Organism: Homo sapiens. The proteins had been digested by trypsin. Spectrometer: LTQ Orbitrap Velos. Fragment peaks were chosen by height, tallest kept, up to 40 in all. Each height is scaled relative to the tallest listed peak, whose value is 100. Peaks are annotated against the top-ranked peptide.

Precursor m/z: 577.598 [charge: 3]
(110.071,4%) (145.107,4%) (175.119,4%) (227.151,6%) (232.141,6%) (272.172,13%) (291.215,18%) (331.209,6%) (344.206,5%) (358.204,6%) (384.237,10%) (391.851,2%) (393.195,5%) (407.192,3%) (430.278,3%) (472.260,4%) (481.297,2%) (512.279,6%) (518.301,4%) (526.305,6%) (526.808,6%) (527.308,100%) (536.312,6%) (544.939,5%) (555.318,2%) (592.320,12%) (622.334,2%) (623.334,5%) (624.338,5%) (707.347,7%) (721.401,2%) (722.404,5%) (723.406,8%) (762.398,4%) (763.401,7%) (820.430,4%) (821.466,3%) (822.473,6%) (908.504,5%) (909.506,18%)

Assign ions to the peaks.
{"175.119": "y1", "272.172": "y2", "407.192": "b6++", "592.320": "y6-H3PO4", "707.347": "y7-H3PO4", "820.430": "y8-H3PO4", "384.237": "b3-H3PO4", "481.297": "b4-H3PO4", "358.204": "b6-H3PO4++", "472.260": "b8-H3PO4++", "544.939": "precursor-H3PO4+++", "110.071": "immonium H"}

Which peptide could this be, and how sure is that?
{"[iTRAQ4plex]-AVS[Phospho]PPHLDGPPS[Phospho]PR": "99%"}